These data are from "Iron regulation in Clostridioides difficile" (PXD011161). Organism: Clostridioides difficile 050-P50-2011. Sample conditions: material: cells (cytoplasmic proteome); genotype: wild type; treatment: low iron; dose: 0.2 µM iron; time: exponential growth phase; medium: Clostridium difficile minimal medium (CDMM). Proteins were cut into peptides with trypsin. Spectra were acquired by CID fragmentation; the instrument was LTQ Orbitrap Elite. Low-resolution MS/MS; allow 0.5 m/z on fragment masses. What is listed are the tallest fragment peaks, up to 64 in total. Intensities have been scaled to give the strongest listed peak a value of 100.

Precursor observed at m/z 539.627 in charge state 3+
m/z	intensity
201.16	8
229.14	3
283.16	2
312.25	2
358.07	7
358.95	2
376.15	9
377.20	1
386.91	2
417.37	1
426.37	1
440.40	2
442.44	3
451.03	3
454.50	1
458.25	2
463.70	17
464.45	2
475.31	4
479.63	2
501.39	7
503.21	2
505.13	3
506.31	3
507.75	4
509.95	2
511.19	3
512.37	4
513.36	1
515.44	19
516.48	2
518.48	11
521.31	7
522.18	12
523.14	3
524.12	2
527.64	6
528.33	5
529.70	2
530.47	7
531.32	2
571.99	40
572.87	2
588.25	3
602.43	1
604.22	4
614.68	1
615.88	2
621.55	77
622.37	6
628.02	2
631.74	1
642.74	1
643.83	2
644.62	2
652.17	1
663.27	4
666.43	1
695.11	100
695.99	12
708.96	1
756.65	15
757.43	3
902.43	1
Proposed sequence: DLM(+15.99)VLEQGIIEGRK
Probability: 99%
Mods: oxidation on M3
Molecular formula: C69H121N19O23S
Calculated monoisotopic mass: 1615.8603 Da
Backbone bonds with an ion: 6 of 13
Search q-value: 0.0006
Observed mass: 1615.859 Da
Stretches of unproven order: D1-L2, G8-K14
Marked peaks: 201.16 a2, 229.14 b2, 376.15 b3, 377.20 b3 M+1, 386.91 y7++, 451.03 y8++, 463.70 y12+++, 475.31 b4, 515.44 y9++, 571.99 y10++, 588.25 b5, 621.55 y11++, 695.11 y12++